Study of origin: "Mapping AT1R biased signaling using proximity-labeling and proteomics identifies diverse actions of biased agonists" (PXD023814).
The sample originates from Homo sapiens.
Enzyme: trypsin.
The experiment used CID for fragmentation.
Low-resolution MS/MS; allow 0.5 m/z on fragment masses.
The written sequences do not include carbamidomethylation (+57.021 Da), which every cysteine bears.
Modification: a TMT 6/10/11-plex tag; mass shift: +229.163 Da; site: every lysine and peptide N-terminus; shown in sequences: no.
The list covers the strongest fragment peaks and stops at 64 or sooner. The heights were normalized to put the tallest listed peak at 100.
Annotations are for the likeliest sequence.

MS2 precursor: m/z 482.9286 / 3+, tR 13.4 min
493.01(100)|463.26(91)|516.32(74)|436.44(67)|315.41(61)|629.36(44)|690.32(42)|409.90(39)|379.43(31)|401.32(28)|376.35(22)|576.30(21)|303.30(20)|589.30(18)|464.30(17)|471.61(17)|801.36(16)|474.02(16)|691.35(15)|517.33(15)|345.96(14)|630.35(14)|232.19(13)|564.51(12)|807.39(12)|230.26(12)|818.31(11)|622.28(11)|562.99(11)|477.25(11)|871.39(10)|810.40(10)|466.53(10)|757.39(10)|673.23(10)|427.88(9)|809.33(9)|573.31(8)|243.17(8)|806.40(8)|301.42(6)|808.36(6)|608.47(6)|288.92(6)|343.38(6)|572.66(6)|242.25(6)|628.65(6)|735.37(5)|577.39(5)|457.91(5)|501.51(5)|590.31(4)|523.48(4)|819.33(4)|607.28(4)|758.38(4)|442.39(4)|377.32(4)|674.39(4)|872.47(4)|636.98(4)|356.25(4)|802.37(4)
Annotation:
ion	m/z
b8^2	493.01
y4	463.26
b4	516.32
b7^2	436.44
b5^2	315.41
b5	629.36
y6	690.32
y7^2	409.90
b6^2	379.43
y5	576.30
y3	303.30
y4+i	464.30
y7-NH3	801.36
y6+i	691.35
b4+i	517.33
y6^2	345.96
b5+i	630.35
y2	232.19
y7	818.31
p-H2O^3	477.25
b7	871.39
y8^2	466.53
b6	757.39
b10^2	608.47
y5+i	577.39
y7+i	819.33
b6+i	758.38
b7+i	872.47
b11^2	636.98
y7-NH3+i	802.37
Suggested sequence: SAGAIQNLCAGR [99%]
Modifications: only the fixed ones
Elemental formula: C56[13C]4H104N19[15N]O19S
Calculated monoisotopic mass: 1445.7612 Da
Mass error: +1.9 ppm
Intensity explained: 72%
Order not shown by the fragments: S1-A4